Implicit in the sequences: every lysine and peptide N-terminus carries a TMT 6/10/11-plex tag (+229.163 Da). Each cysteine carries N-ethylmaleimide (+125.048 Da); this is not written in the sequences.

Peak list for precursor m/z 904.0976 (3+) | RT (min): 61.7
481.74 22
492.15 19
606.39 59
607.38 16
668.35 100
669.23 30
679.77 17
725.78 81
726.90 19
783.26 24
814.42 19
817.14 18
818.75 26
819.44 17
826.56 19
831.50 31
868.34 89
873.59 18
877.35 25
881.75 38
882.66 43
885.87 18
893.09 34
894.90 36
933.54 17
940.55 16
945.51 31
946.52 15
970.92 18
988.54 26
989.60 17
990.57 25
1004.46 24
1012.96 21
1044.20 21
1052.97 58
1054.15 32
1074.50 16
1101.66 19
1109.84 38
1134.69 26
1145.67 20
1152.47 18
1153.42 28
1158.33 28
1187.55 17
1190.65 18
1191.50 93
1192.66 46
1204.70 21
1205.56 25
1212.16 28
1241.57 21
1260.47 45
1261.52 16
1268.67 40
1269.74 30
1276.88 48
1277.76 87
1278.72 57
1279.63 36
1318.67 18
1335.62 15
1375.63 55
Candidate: VYNPQNAEDDMIEMEEERLR
Estimated confidence: 99%
Chemical formula: C110[13C]4H181N30[15N]O41S2; Theoretical neutral mass: 2709.2577 Da; Precursor error: +4.9 ppm; Cleavages seen: 12 of 19; Protein: Nucleobindin-2 (Nucb2, P81117); Position in protein: 277-296; Organism: Mus musculus; Order not shown by the fragments: Q5-N6, A7-E8, I12-E13, M14-R18
Peak annotations:
481.74: y7^2
606.39: b3
607.38: b3 13C
668.35: y10^2
725.78: y11^2
783.26: y12^2
814.42: b5-NH3 or y6-NH3
831.50: y6 or b5
940.55: y15^2 or b14^2
945.51: b6
946.52: b6 13C
988.54: a7
1004.46: y16^2
1052.97: y17^2
1074.50: y8-NH3
1109.84: y18^2
1145.67: b8
1187.55: y9-NH3
1191.50: y19^2
1204.70: y9
1212.16: b18^2
1268.67: b19^2
1318.67: y10-NH3
1335.62: y10
1375.63: b10

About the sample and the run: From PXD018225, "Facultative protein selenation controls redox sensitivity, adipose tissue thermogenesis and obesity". Material from Mus musculus was analysed. Digestion: trypsin. MS/MS on LTQ Orbitrap Velos, fragmentation by CID. Fragment m/z values are accurate only to about 0.5.